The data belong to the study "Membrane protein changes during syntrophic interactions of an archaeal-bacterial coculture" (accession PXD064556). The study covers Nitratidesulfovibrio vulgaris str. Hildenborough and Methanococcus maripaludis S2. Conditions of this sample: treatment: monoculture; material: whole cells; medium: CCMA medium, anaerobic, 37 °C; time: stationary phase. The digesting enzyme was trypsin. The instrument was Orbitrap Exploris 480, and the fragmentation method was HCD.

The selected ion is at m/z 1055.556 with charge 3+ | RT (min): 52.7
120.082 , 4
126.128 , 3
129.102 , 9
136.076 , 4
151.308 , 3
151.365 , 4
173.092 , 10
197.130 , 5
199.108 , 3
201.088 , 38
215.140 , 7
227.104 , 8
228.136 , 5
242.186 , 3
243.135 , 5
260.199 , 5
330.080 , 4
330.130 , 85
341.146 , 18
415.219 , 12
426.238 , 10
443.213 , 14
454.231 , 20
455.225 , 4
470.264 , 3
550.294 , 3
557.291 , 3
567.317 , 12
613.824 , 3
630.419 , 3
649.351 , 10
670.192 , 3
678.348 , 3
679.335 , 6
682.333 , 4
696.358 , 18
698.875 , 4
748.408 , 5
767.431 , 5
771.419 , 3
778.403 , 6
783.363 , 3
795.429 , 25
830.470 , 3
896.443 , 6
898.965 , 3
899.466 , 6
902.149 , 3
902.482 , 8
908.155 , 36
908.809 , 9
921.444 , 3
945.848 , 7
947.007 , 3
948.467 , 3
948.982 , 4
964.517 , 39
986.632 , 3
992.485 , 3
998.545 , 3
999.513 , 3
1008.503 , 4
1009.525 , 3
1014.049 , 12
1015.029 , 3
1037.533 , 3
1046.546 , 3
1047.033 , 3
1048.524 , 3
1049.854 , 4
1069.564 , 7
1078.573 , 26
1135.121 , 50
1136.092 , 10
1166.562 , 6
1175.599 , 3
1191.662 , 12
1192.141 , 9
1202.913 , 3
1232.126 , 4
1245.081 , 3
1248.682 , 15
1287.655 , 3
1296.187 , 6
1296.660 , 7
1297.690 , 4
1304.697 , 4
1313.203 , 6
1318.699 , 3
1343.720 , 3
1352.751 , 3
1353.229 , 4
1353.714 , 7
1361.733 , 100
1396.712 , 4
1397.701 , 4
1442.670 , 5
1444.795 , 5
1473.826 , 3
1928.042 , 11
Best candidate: AEEIPENIIEVPEEVSEAAEKVEEKLKI (prob. 0.99)
Calculated mass: 3163.6388 Da | Bonds covered: 15 of 27 | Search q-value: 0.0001 | Protein: Uncharacterized protein (MMP0373, Q6M098) | Location: 55-82 | Taxon: Methanococcus maripaludis
Peak labels: 173.092 (a(2)), 197.130 (int(VP)), 199.108 (int(PE-CO)), 201.088 (b(2)), 215.140 (int(EI-CO)), 227.104 (int(PE)), 228.136 (int(NI)), 242.186 (y(2)-H2O), 243.135 (int(EI)), 260.199 (y(2)), 330.130 (b(3)), 341.146 (int(PEN)), 415.219 (a(4)), 443.213 (b(4)), 454.231 (int(IPEN)), 470.264 (int(ENII)), 567.317 (int(PENII)), 630.419 (y(5)), 696.358 (int(PENIIE)), 783.363 (b(7)), 896.443 (b(8)), 945.848 (y(25)+++), 964.517 (y(17)++), 986.632 (y(8)), 992.485 (b(9)-NH3), 1009.525 (b(9)), 1014.049 (y(18)++), 1069.564 (y(19)-H2O++), 1078.573 (y(19)++), 1135.121 (y(20)++), 1191.662 (y(21)++), 1248.682 (y(22)++), 1304.697 (y(23)-NH3++), 1313.203 (y(23)++), 1353.229 (y(24)-NH3++), 1361.733 (y(24)++), 1396.712 (b(25)++), 1473.826 (y(13)), 1928.042 (y(17))